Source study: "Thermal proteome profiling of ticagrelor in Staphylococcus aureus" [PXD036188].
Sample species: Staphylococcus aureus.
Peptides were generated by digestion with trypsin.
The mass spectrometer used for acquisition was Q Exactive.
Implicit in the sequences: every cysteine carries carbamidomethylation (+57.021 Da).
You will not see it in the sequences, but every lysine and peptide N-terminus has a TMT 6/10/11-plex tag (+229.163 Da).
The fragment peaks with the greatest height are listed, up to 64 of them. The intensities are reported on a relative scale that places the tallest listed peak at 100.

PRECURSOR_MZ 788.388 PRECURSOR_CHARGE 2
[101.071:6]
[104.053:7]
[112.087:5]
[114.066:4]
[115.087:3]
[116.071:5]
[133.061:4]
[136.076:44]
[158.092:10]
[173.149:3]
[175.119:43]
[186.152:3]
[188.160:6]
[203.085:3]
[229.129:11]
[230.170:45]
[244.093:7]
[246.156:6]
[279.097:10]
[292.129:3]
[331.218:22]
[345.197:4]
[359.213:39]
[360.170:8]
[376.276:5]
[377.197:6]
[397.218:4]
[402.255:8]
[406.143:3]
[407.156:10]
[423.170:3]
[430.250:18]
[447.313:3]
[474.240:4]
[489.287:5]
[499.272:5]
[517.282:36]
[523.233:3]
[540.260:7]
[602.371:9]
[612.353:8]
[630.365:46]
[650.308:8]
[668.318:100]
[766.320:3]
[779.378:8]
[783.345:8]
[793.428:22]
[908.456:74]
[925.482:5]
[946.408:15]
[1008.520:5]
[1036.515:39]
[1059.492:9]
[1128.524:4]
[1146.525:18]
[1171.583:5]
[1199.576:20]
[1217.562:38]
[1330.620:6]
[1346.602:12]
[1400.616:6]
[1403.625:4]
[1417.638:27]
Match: EASIYDQYMAR [confident, 99%]
Mods: only the fixed ones
Formula: C66[13C]4H107N16[15N]O22S
Share of listed intensity explained: 88%
Cleavages seen: 10 of 10
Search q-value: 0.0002
Measured neutral mass: 1574.761 Da
Assigned peaks:
mz,ion
101.071,imm(Q)
104.053,imm(M)
112.087,imm(R-NH3)
136.076,imm(Y)
158.092,y1-NH3
175.119,y1
203.085,int. MA
229.129,y2-NH3
230.170,cleaved tag
244.093,int. DQ
246.156,y2
279.097,int. YD
292.129,int. QY
331.218,a1
359.213,b1
360.170,y3-NH3
377.197,y3
402.255,a2
407.156,int. YDQ
423.170,int. QYM
430.250,b2
489.287,a3
499.272,b3-H2O
517.282,b3
523.233,y4-NH3
540.260,y4
602.371,a4
612.353,b4-H2O
630.365,b4
668.318,y5
766.320,y6-NH3
779.378,prec-H2O^2+
783.345,y6
793.428,b5
908.456,b6
946.408,y7
1008.520,a7
1036.515,b7
1059.492,y8
1128.524,y9-H2O
1146.525,y9
1171.583,a8
1199.576,b8
1217.562,y10
1330.620,b9